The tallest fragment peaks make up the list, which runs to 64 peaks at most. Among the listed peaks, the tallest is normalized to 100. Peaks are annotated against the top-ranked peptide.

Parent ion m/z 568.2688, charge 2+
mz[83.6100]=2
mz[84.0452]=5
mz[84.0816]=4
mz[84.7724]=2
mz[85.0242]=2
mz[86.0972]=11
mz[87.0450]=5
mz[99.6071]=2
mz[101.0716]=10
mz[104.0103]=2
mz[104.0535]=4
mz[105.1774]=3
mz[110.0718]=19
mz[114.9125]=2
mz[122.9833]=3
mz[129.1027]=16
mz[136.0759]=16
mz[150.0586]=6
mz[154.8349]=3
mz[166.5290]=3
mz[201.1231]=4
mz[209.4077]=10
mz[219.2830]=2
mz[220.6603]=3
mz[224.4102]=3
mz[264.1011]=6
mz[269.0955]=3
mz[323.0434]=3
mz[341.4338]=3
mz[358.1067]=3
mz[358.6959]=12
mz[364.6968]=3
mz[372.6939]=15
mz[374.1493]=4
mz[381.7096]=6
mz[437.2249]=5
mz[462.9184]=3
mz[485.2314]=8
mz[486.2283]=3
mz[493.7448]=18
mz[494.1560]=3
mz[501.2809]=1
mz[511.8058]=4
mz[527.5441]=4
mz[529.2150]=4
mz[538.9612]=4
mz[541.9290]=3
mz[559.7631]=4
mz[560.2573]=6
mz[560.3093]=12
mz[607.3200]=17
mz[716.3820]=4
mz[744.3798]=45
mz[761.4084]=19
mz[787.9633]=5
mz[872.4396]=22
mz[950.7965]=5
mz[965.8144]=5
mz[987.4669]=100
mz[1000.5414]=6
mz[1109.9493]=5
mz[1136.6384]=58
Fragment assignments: y1+ = 150.06, y2+ = 264.10, y4+ = 529.22, b5+ = 607.32, b6+ = 744.38, b6++ = 372.69, b7+ = 872.44, b8++ = 493.74, y3-H2O+ = 374.15, b8-NH3++ = 485.23, a6+ = 716.38, imm(Q-NH3) = 84.05, imm(L/I) = 86.10, imm(Q) = 101.07, imm(M) = 104.05, imm(H) = 110.07, imm(Y) = 136.08
ID: SRYSLHQNM
Estimated confidence: 0.99
PTMs: none | Elemental formula: C47H74N16O15S | Theoretical neutral mass: 1134.5240 Da | Precursor error: -0.9 ppm | Backbone bonds with an ion: 4 of 8 | Organism: Homo sapiens | Measured neutral mass: 1134.523 Da

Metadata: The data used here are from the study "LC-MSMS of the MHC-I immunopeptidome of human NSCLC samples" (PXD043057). The sample was sourced from Homo sapiens. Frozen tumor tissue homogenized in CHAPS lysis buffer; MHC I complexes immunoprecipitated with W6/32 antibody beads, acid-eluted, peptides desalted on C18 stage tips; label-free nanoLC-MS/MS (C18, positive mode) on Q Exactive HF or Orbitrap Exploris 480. Sample conditions: material: lung tumor tissue; clinical group: non-small cell lung carcinoma; extract: MHC class I immunoprecipitation (W6/32), eluted peptides. Proteolytic digestion was not part of the sample preparation.